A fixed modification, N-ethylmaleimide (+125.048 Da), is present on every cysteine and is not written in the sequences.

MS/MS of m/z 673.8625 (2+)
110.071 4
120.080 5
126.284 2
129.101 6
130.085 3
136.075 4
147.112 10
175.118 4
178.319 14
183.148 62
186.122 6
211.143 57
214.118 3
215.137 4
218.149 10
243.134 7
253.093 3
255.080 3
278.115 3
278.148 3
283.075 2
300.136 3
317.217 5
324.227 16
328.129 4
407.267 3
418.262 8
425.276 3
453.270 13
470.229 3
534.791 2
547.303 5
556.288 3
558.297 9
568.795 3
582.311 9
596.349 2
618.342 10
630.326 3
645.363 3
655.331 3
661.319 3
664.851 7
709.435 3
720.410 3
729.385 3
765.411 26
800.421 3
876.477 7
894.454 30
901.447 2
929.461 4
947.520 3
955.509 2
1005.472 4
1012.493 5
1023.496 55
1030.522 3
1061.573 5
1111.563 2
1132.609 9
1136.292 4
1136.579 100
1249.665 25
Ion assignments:
147.112,y1 +K
218.149,y2 +A
317.217,y3 +V
418.262,y4 +T
547.303,y5 +E
618.342,y6 +A
765.411,y7 +F
894.454,y8 +E
1023.496,y9 +E
1136.579,y10 +L
568.795,y10^2
1249.665,y11 +L
211.143,b2 +PL
324.227,b3 +L
453.270,b4 +E
582.311,b5 +E
729.385,b6 +F
800.421,b7 +A
929.461,b8 +E
129.101,y1-H2O
130.085,y1-NH3
1005.472,y9-H2O
1012.493,b9-H2O
1111.563,b10-H2O
183.148,a2
425.276,a4
664.851,p-H2O^2
215.137,LE-CO internal
243.134,LE internal
120.080,immonium F
Best candidate: PLLEEFAETVAK
Confidence: 99%
Modifications: none
Formula: C62H99N13O20
Explained intensity: 79%
Backbone bonds with an ion: 11 of 11

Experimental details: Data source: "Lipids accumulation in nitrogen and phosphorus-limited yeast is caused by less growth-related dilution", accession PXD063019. The study covers Yarrowia lipolytica and Rhodotorula toruloides. The digesting enzyme was trypsin. Fragmentation method: HCD.